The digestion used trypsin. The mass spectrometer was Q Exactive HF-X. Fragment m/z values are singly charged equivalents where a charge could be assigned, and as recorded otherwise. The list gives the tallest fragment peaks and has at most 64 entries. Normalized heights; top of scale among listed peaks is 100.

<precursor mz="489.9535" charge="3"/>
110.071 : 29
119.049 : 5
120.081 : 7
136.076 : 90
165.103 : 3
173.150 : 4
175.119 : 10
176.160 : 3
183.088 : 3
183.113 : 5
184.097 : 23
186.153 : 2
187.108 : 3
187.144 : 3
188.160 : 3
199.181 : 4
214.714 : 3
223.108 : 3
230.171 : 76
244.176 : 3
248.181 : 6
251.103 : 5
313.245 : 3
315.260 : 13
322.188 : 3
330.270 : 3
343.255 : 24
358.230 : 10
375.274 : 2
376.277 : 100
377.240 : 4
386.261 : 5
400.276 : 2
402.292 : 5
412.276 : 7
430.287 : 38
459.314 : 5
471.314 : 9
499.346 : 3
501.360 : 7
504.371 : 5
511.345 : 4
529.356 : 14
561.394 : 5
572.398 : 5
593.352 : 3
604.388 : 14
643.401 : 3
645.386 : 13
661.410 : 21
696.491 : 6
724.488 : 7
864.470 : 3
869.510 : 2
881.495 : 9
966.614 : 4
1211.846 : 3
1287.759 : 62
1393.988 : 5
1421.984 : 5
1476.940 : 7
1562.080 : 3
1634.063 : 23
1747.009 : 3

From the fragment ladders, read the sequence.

Precursor record: m/z 489.9535 | charge 3+ | neutral mass 1466.839 Da.

y ladder, read from the C-terminal end, beginning with water plus a proton (19.018):
y1 376.277: +357.259 = K(+229.16)
y ion 604.388: +228.111 = possibly D + L/I, or E + V, or M + P
y ion 661.410: +57.022 = G
The gap from the last y ion to the whole peptide (MH+) is 806.44, which corresponds to a gap, not read here

b ladder from the N-terminus, baseline proton = 1.007:
b1 343.255: +342.248 = L/I with the terminal +229.16
b2 430.287: +87.032 = S
b3 529.356: +99.069 = V
b ion 864.470: +335.114 = a gap, not read here
How far from the last b ion to MH+ minus water? 585.37 = a gap, not read here

Between the cleavages of b 529.356 and y 661.410, by the precursor mass: 278.09 = possibly D + Y, or M + M(+15.99)

Partial sequence: [+229.1629]-LSV<gap 278.09>G<gap 228.111>K[+229.1629]. L stands for leucine or isoleucine, which have the same mass.

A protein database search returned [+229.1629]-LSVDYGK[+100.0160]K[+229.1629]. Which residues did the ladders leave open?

278.09 = DY (calculated 278.090)
228.111 = K[+100.0160] (calculated 228.111)
Its calculated mass is 1466.839 Da, and the precursor gives 1466.839.

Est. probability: 0.90
Identified fragments: immonium Y 136.076 | internal SV 187.108 | tag ion 230.171 | a1 315.260 | b1 343.255 | y1 376.277 | a2 402.292 | b2-18 412.276 | b2 430.287 | a3 501.360 | b3-18 511.345 | b3 529.356 | y2 604.388 | y3-18 643.401 | y3 661.410 | b6 864.470